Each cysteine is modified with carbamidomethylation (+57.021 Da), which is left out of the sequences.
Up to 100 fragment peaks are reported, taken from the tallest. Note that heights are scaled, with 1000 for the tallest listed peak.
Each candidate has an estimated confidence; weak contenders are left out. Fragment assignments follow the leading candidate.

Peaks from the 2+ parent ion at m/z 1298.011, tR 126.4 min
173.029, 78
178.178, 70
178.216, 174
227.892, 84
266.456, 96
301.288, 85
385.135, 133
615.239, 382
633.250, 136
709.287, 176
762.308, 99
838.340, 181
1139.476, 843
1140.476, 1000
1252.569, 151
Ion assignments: b4 at 385.135; b6-H2O at 615.239; b6 at 633.250; y6 at 709.287; b7-H2O at 762.308; y7 at 838.340; y10 at 1139.476; y10+i at 1140.476; y11 at 1252.569
Leading candidate: [-17.0265]-QTGDFTFECNCLPGFEGSTCER
Reliability: 90%
Chemical formula: C108H155N29O40S3
Explained intensity: 84%
Cleavages seen: 6 of 21
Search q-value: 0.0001
Observed mass: 2594.007 Da
Residues the ladder does not order: Q1-D4, F5-T6, F7-C11, P13-F15, G17-R22

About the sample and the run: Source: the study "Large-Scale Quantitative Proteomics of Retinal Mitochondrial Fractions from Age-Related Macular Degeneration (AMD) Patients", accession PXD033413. organism=Homo sapiens. The sample: material: retinal pigment epithelium, organelle-enriched fraction; clinical group: no AMD (Minnesota Grading System stage 1). The peptides result from digestion with trypsin. These spectra were measured on Orbitrap Fusion Lumos.